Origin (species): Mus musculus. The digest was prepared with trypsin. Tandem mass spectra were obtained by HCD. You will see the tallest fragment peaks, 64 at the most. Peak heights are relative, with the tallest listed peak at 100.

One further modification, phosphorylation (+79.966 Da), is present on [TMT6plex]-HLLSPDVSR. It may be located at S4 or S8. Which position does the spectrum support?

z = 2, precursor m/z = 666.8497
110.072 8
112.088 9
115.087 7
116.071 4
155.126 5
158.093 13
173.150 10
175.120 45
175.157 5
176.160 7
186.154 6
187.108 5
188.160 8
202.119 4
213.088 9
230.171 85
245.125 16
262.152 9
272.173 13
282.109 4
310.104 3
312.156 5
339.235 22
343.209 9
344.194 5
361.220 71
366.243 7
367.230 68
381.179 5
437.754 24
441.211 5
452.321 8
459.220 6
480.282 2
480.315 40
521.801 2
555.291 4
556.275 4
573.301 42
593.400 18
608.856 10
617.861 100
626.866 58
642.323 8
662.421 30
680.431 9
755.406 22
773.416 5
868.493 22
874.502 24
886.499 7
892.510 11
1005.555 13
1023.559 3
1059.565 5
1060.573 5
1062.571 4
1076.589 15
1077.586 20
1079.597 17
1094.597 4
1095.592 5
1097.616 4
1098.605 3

S4 is the modified position, so the peptide reads [TMT6plex]-HLLS[Phospho]PDVSR. Putting the modification on S4 matches y2 at 262.152, y3 at 361.220 and y5 at 573.301; putting it on S8 does not.

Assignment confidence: 99%
Interpreted peaks:
immonium H: 110.072
immonium R-NH3: 112.088
y1-NH3: 158.093
y1: 175.120
internal-VS: 187.108
internal-PD: 213.088
intact tag: 230.171
y2-NH3: 245.125
y2: 262.152
internal-PDV: 312.156
a1: 339.235
y3-H2O: 343.209
y3-NH3: 344.194
y3: 361.220
b1: 367.230
b6-H3PO4(2+): 437.754
a2: 452.321
y4-NH3: 459.220
b2: 480.315
y5-H2O: 555.291
y5-NH3: 556.275
y5: 573.301
b3: 593.400
precursor-H3PO4(2+): 617.861
y6-H3PO4: 642.323
b4-H3PO4: 662.421
y7-H3PO4: 755.406
y8-H3PO4: 868.493
b6-H3PO4: 874.502